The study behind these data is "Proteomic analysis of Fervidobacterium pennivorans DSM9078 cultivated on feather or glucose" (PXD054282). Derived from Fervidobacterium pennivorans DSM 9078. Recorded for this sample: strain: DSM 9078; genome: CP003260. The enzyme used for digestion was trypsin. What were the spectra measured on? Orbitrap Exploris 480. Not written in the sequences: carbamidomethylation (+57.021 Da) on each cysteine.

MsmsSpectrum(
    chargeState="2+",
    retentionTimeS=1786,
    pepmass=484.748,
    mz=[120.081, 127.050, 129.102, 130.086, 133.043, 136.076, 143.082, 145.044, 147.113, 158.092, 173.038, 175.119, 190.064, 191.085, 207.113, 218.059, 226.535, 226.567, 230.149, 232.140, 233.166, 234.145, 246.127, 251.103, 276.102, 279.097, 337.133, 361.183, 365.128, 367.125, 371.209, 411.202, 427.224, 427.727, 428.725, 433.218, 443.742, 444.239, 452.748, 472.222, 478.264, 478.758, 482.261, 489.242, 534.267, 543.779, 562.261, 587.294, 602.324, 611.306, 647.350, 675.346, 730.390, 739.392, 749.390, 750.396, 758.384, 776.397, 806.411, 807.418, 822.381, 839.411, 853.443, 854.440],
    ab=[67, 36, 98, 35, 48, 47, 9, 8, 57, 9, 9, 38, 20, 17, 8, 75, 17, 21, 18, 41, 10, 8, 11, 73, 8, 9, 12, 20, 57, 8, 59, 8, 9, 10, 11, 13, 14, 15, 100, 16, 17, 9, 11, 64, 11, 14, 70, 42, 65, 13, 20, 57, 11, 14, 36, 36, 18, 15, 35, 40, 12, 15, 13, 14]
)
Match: RFEELM[Oxidation]K
Estimated confidence: 80%
Alternatives: RFEEIM[Oxidation]K (prob. 10%)
The sequence fits with Ile and with Leu.
Ion assignments (top candidate): precursor-CH4SO++ 452.748, y1-H2O 129.102, b4 562.261, imm. F 120.081, b5 675.346, y1 147.113, y1-NH3 130.086, a5 647.350, b6-CH4SO 758.384, y2-CH4SO 230.149, b3 433.218, b6 822.381, a4 534.267
Likely also present: CGFIQEGR (2+, m/z 483.73): y1 175.119, b2 218.059, y2 232.140, y3 361.183, b3 365.128, y4 489.242, y5 602.324, y6 749.390, y7 806.411